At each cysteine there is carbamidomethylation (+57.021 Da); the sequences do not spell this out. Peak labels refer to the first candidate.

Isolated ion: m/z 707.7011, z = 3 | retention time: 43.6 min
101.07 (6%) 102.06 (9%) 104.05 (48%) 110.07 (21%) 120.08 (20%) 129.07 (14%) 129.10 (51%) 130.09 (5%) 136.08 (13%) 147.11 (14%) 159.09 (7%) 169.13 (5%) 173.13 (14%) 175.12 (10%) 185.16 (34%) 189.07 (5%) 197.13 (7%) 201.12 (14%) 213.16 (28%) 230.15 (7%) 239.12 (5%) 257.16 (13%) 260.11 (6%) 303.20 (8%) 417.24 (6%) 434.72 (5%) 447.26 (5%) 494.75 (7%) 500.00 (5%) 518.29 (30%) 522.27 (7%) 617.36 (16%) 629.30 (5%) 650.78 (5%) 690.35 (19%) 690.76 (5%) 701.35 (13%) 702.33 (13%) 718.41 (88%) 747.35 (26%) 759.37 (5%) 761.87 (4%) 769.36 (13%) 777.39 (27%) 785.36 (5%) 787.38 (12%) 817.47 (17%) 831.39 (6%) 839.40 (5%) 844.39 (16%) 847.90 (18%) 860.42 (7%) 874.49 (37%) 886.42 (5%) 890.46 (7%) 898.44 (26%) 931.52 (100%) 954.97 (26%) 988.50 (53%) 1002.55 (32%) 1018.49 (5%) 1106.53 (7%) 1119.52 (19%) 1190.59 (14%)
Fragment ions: y(1) +K at 147.11, y(3) +GV at 303.20, y(4) +N at 417.24, y(5) +T at 518.29, y(6) +V at 617.36, y(7) +T at 718.41, y(8) +V at 817.47, y(9) +G at 874.49, y(10) +G at 931.52, y(11) +A at 1002.55, b(2) +TK at 230.15, b(3)²⁺ +S at 159.09, b(7) at 747.35, b(8) +L at 860.42, b(10) +AG at 988.50, b(10)²⁺ at 494.75, b(11) +M at 1119.52, b(12) +A at 1190.59, b(15)²⁺ +GGV at 702.33, y(1)-H2O at 129.10, y(1)-NH3 at 130.09, internal-AG-CO at 101.07, internal-AG at 129.07, internal-VT-CO at 173.13, internal-GM at 189.07, internal-VT at 201.12, internal-AGM at 260.11, immonium M at 104.05
Candidate peptides:
  TKSSDDLLAGMAGGVTVTNGVK (confidence 99%)
Formula: C88H153N25O33S; Theoretical neutral mass: 2120.0783 Da; Error: +1.5 ppm; Share of listed intensity explained: 61%; Source protein: Cytospin-A (SPECC1L, Q69YQ0); Protein's organism: Homo sapiens

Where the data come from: The material is from Homo sapiens. The peptides come from proteins digested with trypsin. Fragmentation was done with HCD.